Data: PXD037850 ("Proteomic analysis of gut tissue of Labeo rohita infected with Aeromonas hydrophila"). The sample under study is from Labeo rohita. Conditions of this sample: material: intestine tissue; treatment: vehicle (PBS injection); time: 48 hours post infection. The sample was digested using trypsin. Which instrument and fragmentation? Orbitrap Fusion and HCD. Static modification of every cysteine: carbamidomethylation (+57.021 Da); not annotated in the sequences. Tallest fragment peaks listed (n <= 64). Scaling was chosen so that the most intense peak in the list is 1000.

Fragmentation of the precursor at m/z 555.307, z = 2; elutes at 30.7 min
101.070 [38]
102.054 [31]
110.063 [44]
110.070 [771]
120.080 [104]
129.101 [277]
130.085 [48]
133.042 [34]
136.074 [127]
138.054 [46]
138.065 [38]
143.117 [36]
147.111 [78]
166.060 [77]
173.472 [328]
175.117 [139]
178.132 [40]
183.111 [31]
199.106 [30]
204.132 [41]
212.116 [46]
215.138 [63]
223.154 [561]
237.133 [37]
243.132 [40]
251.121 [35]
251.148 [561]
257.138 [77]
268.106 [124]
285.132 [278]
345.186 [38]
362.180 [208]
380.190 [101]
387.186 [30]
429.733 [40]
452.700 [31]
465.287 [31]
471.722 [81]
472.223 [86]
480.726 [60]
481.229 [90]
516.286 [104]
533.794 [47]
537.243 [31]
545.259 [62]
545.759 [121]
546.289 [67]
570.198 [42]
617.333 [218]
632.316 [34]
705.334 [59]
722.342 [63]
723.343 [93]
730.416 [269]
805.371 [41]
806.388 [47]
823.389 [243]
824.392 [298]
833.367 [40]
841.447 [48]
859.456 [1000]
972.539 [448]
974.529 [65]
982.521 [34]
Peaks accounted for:
175.117,y(1) +R
516.286,y(5)
617.333,y(6) +T
730.416,y(7) +I
859.456,y(8) +E
972.539,y(9) +L
251.148,b(2) +HL
380.190,b(3) +E
841.447,y(8)-H2O
362.180,b(3)-H2O
223.154,a(2)
215.138,int. IT
243.132,int. LE
101.070,immonium Q
102.054,immonium E
110.070,immonium H
Sequence: HLEITGGQVR - 0.99
Modified residues: none
Theoretical neutral mass: 1108.5989 Da
Backbone bonds with an ion: 6 of 9
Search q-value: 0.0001
Protein match: glutamine--tRNA ligase (H4Q32_006782, A0ABQ8MEA6)
Residues: 271-280
Organism: Labeo rohita